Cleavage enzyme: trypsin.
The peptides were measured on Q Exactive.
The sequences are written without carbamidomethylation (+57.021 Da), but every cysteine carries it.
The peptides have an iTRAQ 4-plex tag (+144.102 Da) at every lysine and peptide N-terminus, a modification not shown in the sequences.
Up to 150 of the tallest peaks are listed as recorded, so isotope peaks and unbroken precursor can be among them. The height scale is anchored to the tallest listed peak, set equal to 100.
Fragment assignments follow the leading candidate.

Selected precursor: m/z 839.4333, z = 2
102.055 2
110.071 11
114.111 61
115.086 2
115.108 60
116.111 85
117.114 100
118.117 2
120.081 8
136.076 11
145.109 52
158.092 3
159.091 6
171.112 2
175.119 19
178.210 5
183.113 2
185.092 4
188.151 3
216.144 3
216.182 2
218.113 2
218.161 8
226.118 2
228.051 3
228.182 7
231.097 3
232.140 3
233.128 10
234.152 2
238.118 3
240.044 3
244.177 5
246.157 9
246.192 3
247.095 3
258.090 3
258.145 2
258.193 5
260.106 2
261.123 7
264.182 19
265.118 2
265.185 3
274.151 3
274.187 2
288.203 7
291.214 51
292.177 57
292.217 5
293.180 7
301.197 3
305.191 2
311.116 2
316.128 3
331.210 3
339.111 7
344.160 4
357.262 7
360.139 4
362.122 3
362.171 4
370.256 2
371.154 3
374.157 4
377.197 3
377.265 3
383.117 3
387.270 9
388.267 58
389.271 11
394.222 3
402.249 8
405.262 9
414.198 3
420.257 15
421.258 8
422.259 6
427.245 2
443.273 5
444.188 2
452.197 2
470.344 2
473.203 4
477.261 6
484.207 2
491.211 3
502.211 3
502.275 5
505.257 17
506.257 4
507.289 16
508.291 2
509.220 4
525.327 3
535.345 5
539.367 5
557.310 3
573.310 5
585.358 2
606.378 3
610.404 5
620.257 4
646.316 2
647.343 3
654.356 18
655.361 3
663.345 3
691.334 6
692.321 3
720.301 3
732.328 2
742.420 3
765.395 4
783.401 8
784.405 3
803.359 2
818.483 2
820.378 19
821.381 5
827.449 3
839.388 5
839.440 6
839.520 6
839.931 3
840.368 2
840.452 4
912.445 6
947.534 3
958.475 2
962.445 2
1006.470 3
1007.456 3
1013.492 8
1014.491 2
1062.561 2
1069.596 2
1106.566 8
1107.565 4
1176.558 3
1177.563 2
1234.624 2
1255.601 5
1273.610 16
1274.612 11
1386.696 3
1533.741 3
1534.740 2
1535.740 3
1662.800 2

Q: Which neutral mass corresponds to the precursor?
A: M = (m/z − 1.00728) × 2 = 1676.852 Da.

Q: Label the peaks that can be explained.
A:
Imm-E	102.055
tag reporter	114.111
tag reporter	115.108
tag reporter	116.111
tag reporter	117.114
tag reporter 13C	118.117
Imm-F	120.081
Imm-Y	136.076
whole tag	145.109
a1	264.182
a1 13C	265.185
y1-NH3	274.187
y1	291.214
b1	292.177
y1 13C	292.217
b1 13C	293.180
internal PYT-H2O	344.160
internal TEE	360.139
internal PYT	362.171
a2	377.265
y2-H2O	402.249
b2	405.262
y2	420.257
y2 13C	421.258
internal PYTE	491.211
y3	507.289
y3 13C	508.291
internal PYTEE	620.257
y4	654.356
y4 13C	655.361
y5-H2O	765.395
y5	783.401
y5 13C	784.405
prec++	839.440
y6	912.445
y7	1013.492
y7 13C	1014.491
y8	1176.558
y8 13C	1177.563
y9-H2O	1255.601
y9	1273.610
y9 13C	1274.612
y10	1386.696

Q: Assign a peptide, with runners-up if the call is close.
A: FIPYTEEFSEK 0.99

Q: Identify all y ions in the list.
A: y1, y2, y3, y4, y5, y6, y7, y8, y9 and y10.

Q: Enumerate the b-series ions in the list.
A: b1 and b2.

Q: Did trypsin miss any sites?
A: No site was missed.